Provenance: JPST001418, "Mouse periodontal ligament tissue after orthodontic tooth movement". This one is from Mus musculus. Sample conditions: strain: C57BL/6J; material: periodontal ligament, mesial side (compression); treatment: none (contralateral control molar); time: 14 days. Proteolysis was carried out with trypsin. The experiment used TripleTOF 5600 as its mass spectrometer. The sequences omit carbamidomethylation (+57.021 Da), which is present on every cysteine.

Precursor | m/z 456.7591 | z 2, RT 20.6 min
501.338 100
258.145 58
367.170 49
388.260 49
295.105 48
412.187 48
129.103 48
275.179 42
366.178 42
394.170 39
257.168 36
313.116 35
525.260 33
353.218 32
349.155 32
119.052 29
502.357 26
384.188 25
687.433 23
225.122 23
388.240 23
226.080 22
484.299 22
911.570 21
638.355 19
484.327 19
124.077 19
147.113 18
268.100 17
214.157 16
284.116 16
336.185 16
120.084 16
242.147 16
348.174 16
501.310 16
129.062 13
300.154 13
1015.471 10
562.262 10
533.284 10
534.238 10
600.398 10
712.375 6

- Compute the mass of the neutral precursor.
  That works out to 911.504 Da: (m/z − 1.00728) × 2.

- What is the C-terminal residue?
  Lysine, symbol K.

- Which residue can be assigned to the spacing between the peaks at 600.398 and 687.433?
  The peaks are 87.035 apart, matching serine (S) with residue mass 87.032.

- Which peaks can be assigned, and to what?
  147.113,y1 +K
388.260,y3 +LQ
501.338,y4 +L
600.398,y5 +V
687.433,y6 +S
226.080,b2 +(-17.03)-QN
313.116,b3 +S
412.187,b4 +V
525.260,b5 +L
638.355,b6 +L
129.103,y1-H2O
258.145,y2-NH3
295.105,b3-H2O
394.170,b4-H2O
384.188,a4

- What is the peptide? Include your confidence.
  (-17.03)-QNSVLLQK
Match probability: 0.99

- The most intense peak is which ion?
  The signal at m/z 501.338 corresponds to y4, namely the last 4 residues (LLQK), charge 1+.

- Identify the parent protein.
  Collagen alpha-1(XII) chain (Col12a1, Q60847), residues 1807 to 1814.